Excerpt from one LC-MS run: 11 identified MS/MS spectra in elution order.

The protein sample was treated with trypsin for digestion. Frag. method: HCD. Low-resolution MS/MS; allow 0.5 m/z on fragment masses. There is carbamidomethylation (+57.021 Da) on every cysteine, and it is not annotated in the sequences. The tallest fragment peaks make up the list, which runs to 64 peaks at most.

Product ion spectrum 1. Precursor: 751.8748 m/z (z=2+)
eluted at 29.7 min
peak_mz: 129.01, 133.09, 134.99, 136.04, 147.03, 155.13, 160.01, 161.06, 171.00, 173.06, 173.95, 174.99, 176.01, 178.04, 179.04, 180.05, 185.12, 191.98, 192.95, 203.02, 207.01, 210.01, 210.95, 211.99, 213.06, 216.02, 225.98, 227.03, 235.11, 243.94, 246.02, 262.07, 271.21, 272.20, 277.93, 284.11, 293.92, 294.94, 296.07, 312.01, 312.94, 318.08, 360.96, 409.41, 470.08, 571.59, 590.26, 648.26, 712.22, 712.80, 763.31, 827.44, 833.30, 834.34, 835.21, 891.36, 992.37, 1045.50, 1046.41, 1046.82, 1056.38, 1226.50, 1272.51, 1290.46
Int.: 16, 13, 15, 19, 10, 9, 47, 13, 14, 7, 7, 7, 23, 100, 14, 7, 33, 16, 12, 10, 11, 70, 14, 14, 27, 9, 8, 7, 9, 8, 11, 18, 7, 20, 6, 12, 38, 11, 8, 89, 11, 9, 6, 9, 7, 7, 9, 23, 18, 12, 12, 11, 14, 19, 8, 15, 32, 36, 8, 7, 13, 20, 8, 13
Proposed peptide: LVAYTQDGVM(+15.99)HPR [high]
Precursor mass error: +0.2 ppm
Assignments: a2 185.12, b2 213.06, a6 648.26, y2 272.20, imm Y 136.04, y6 712.22, y9 1056.38, y11 1290.46, b3 284.11, a7 763.31, y7 827.44, y11-H2O 1272.51

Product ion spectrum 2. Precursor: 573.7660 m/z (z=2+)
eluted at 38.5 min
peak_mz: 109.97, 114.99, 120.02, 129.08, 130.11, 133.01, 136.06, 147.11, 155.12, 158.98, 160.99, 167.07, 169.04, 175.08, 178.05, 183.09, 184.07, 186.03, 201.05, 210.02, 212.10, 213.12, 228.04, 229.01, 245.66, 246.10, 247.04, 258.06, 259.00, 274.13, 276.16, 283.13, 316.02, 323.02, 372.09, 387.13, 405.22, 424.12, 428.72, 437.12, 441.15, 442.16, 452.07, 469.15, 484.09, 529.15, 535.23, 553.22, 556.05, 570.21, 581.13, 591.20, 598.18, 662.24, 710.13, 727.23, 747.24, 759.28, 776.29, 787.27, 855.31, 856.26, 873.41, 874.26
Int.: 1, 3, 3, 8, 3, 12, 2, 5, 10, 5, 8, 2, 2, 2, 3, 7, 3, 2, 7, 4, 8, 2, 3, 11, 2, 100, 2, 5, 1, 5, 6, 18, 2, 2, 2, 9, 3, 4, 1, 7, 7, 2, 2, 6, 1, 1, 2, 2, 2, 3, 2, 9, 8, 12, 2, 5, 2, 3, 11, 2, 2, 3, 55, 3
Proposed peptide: CLPNAWEEK [very high]
Precursor mass error: -0.1 ppm
Assignments: a2 246.10, y7 873.41, a1 133.01, y5 662.24, y6 776.29, y4 591.20, y3-H2O 387.13, y1-H2O 129.08, y2 276.16, y2-H2O 258.06, y1 147.11, imm W 158.98, b2 274.13, y3 405.22, y6-NH3 759.28, y7 M+1 874.26

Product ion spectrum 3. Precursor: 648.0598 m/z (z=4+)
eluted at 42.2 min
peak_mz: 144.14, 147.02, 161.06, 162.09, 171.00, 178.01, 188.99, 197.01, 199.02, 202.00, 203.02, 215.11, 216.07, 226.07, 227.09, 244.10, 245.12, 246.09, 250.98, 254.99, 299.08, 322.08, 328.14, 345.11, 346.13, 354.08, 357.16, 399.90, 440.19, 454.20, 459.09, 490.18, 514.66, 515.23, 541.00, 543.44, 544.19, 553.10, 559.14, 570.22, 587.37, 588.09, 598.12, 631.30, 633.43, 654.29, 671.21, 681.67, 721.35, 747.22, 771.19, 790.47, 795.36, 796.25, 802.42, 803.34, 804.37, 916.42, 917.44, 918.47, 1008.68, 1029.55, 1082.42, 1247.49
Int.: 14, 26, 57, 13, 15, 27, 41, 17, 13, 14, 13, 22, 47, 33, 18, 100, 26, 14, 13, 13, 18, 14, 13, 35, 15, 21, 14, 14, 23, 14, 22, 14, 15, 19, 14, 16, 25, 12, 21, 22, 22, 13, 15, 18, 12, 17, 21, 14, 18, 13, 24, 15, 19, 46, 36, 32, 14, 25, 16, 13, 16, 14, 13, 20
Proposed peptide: TSQLTDHSEETNSDELSKELTPK [high]
Precursor mass error: +0.4 ppm
Assignments: y2 244.10, a2 161.06, y14²⁺ 796.25, b2 188.99, y7 802.42, y3 345.11, y2-H2O 226.07, y1 147.02, y4-H2O 440.19, y5 587.37, y5-NH3 570.22, b3-H2O 299.08, b2-H2O 171.00, y3-NH3 328.14

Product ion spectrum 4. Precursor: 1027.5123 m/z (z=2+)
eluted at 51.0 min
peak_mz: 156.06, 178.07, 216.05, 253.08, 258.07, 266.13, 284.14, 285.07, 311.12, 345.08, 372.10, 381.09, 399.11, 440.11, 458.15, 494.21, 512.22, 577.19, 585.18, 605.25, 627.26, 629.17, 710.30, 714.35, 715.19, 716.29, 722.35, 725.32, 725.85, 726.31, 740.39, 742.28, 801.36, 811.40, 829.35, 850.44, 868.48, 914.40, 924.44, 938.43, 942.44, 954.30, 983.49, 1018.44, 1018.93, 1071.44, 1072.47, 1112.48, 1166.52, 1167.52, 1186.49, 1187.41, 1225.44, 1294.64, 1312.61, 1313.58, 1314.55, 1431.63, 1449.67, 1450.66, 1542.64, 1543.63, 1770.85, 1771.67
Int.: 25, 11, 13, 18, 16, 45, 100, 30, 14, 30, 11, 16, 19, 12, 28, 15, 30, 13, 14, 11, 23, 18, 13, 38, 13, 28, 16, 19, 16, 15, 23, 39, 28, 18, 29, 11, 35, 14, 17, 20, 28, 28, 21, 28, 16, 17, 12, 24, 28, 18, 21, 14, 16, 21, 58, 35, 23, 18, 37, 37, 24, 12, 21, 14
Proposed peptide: LSQEFHSLEDKLDLDHK [very high]
Precursor mass error: -0.8 ppm
Assignments: y2 284.14, y11 1312.61, y2-H2O 266.13, b6 742.28, b12²⁺ or a6 714.35, y12 1449.67, y12 M+1 1450.66, y11 M+1 1313.58, y7 868.48, y4 512.22, b7 829.35, b4 458.15, a7 801.36, p-H2O²⁺ 1018.44, b8 942.44, y9 1112.48, b13 1542.64, y6 740.39, y5 627.26, b15 1770.85, y11-H2O 1294.64, b10 1186.49, y8 983.49, y3 399.11, b6-NH3 725.32, y12-H2O 1431.63, b7-H2O 811.40, b8-H2O 924.44, b9 1071.44, y6-H2O 722.35, y3-H2O 381.09, y10 1225.44, y12²⁺ 725.85, y4-H2O 494.21, b10 M+1 1187.41, a8 914.40, b15 M+1 1771.67, b3-H2O 311.12, a5 577.19, b13 M+1 1543.63, b9 M+1 1072.47, b4-H2O 440.11, b5 605.25, y7-H2O 850.44

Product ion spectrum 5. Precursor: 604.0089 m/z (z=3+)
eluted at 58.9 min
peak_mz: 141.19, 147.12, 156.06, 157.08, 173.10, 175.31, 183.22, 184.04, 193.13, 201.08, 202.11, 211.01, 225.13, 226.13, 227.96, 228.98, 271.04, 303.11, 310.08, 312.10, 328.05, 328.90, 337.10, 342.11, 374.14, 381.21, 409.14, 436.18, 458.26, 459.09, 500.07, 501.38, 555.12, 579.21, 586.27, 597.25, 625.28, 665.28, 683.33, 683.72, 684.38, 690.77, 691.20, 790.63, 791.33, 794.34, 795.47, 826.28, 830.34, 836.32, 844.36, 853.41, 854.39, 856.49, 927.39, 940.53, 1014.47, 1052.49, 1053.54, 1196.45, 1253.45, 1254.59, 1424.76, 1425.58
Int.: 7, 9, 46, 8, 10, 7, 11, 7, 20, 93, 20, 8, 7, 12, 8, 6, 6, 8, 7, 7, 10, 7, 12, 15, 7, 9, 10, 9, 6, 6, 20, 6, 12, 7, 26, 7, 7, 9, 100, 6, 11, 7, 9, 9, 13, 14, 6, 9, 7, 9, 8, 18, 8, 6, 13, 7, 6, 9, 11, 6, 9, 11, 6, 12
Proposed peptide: GYPKPLTSLGLPPDVQK [very high]
Precursor mass error: +0.7 ppm
Assignments: y6 683.33, y5 586.27, a2 193.13, y8 853.41, y6²⁺ 342.11, y10 1053.54, y8-NH3 836.32, y6-H2O 665.28, y1 147.12, b8 844.36, y8 M+1 854.39, y12-H2O²⁺ 625.28, y3 374.14, b9-NH3 940.53, b10 1014.47

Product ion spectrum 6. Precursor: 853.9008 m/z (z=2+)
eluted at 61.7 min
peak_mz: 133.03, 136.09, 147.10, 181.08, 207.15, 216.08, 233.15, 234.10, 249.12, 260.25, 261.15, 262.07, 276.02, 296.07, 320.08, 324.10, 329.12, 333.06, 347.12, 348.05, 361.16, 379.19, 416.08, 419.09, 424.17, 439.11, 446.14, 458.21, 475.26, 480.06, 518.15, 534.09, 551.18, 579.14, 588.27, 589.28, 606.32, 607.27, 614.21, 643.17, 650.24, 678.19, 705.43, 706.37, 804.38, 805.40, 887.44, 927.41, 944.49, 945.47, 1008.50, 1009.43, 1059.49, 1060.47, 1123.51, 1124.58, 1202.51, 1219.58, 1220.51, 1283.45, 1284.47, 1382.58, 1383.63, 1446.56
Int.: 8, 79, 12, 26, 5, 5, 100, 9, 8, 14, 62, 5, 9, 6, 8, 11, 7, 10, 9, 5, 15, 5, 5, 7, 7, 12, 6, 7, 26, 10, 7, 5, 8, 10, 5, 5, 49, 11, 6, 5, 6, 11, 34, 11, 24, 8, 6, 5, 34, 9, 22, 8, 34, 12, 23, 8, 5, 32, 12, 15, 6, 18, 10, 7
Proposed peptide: FLYCDGM(+15.99)VVMNTLK [very high]
Precursor mass error: -0.4 ppm
Assignments: a2 233.15, imm Y 136.09, b2 261.15, y5 606.32, y6 705.43, y4 475.26, y7 804.38, y10 1123.51, y9 1008.50, y11 1283.45, y3 361.16, y2 260.25, y1 147.10, y5 M+1 607.27, y6 M+1 706.37, y10 M+1 1124.58, y9 M+1 1009.43, y7 M+1 805.40, y4-NH3 458.21, y12 1446.56, b3 424.17, y11 M+1 1284.47, y5-H2O 588.27

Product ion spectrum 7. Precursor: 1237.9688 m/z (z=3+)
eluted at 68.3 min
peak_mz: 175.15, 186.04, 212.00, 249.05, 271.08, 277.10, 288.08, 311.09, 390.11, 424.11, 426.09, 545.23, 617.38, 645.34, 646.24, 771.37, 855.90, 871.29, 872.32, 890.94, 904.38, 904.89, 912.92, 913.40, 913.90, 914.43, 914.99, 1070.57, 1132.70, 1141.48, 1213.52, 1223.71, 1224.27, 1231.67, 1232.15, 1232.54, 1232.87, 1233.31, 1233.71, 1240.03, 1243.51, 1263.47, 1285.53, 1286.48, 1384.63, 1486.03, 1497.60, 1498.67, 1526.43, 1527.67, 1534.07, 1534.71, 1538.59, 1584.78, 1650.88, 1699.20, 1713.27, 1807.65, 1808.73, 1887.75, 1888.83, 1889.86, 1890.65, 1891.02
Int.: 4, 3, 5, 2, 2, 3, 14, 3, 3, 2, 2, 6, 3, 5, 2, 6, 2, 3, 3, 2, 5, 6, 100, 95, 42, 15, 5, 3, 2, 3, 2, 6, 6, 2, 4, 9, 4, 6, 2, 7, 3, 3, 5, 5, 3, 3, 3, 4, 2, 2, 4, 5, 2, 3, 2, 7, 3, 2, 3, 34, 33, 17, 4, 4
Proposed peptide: LYLVRPEQAAACSTVLDPNVLVTCNRPEQEIR [high]
Precursor mass error: -0.7 ppm
Assignments: y15²⁺ 912.92, b17 1887.75, b17 M+1 1888.83, y2 288.08, y4 545.23, y6 771.37, y10-NH3 1285.53, y27²⁺ 1534.71, y10-NH3 M+1 1286.48, b5 645.34, y1 175.15, b3 390.11, y12-NH3 1497.60, b10 1141.48, b2 277.10, a5 617.38, b9 1070.57, y2-NH3 271.08, a2 249.05, b5 M+1 646.24

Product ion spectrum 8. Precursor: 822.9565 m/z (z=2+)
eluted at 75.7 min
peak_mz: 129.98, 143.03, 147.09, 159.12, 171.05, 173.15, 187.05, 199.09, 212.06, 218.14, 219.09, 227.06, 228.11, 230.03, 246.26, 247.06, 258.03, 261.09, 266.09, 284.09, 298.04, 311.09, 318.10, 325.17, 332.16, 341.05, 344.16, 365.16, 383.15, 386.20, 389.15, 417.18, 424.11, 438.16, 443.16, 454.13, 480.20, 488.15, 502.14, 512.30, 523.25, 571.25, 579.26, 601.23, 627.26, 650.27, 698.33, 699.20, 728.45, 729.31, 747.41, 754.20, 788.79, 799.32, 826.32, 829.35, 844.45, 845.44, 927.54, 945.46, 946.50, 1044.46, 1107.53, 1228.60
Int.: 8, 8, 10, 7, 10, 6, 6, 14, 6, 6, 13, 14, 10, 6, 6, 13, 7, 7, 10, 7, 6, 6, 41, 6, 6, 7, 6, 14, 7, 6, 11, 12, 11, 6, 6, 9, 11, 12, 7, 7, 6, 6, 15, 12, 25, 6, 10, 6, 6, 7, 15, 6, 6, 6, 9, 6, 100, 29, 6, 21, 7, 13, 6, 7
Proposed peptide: GLM(+15.99)VALVTPPAVFDAK [very high]
Precursor mass error: +1.7 ppm
Assignments: y8 844.45, b3 318.10, y8 M+1 845.44, y9 945.46, y7 747.41, y5 579.26, y10 1044.46, b4 417.18, b6 601.23, b5 488.15, y4 480.20, a4 389.15, y1 147.09, b2 171.05, y8-H2O 826.32, y1-NH3 129.98, a2 143.03, y12 1228.60, y9 M+1 946.50, y7-H2O 729.31, y9-H2O 927.54, y2 218.14, y6 650.27

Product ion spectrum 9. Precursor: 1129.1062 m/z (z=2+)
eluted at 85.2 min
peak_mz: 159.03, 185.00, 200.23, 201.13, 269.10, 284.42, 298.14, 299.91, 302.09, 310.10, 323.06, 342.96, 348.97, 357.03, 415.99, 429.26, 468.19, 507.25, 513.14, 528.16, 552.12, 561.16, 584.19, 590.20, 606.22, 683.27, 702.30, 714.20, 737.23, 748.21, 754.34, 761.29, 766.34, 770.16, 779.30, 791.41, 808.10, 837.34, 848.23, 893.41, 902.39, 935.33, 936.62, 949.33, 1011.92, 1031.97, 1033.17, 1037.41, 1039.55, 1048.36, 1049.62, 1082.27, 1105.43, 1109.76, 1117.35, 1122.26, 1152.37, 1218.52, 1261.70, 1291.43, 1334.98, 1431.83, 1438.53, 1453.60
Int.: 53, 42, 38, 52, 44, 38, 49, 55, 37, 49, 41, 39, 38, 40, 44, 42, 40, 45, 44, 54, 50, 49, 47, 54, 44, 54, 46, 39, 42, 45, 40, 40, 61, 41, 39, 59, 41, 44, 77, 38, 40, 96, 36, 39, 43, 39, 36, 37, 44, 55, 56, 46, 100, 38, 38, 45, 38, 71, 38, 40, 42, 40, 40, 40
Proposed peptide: AVLGENVIATALGLSGGGSQSDLK [high]
Precursor mass error: +0.8 ppm
Assignments: y12 1105.43, y10 935.33, y9 848.23, y13 1218.52, y8 791.41, y11 1048.36, b7 683.27, y5 590.20, b6 584.19, b11 1039.55, y18²⁺ 837.34, b4-H2O 323.06, b8-NH3 779.30

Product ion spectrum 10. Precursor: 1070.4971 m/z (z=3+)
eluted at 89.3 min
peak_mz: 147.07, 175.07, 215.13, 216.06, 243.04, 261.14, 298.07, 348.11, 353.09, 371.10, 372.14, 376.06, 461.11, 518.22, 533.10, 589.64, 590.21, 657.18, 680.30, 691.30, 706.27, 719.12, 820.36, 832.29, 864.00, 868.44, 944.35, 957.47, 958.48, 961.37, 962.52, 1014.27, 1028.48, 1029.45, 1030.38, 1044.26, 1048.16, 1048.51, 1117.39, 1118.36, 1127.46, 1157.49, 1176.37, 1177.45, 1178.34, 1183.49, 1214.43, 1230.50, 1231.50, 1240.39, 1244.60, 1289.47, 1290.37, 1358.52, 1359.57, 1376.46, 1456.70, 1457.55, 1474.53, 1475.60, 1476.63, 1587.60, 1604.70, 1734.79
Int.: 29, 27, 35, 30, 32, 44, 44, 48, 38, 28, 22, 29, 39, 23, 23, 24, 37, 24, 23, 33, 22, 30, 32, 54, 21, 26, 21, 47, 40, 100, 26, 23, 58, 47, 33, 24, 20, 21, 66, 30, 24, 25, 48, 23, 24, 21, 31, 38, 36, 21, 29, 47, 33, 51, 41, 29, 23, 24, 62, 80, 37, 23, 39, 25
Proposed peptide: KNSGDGCLESQLSVFLDEICHETELSNK [very high]
Precursor mass error: +1.3 ppm
Assignments: b9 961.37, b14 or b26²⁺ 1475.60, y9 1117.39, y12 1474.53, b8 832.29, b13-H2O 1358.52, y3 348.11, b11 1176.37, b12 1289.47, y8 957.47, y2 261.14, y11 1359.57, b15-H2O 1604.70, y4 461.11, y10 1230.50, y5 590.21, y10 M+1 1231.50, a2 215.13, y6 691.30, b12 M+1 1290.37, y7 820.36, b2 243.04, b7 719.12, y9 M+1 1118.36, b13 1376.46, y1 147.07, y3²⁺ 175.07, b9 M+1 962.52, y14 1734.79, y12-NH3 or b14-H2O 1457.55, b20²⁺ 1127.46, y11²⁺ 680.30, y13 1587.60, b11 M+1 1177.45, b9-NH3 944.35

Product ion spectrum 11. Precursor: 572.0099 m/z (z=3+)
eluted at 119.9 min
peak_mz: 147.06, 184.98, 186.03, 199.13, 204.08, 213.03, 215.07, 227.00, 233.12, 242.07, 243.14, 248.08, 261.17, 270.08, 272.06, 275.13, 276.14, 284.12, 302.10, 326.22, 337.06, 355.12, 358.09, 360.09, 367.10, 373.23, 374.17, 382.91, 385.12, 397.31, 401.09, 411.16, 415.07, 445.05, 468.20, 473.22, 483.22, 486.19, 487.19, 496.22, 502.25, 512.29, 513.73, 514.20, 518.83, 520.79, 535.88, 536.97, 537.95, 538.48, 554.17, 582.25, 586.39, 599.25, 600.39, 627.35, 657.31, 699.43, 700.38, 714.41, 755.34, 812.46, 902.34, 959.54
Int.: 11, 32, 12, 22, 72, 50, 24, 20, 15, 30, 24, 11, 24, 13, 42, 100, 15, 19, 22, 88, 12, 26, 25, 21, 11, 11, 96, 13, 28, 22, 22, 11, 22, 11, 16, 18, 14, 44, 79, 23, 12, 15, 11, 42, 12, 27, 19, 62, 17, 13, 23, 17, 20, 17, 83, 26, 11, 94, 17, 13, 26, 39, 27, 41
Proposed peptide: IEDGVLQFLVLLVAGK [very high]
Precursor mass error: +0.1 ppm
Assignments: y3 275.13, y4 374.17, y7 699.43, y6 600.39, y5 487.19, y2 204.08, b5 514.20, y9 959.54, y8 812.46, b8 902.34, b6 627.35, b7 755.34, b3 358.09, a2 215.07, b5-H2O 496.22, b4 415.07, y7 M+1 700.38, a6 599.25, y1 147.06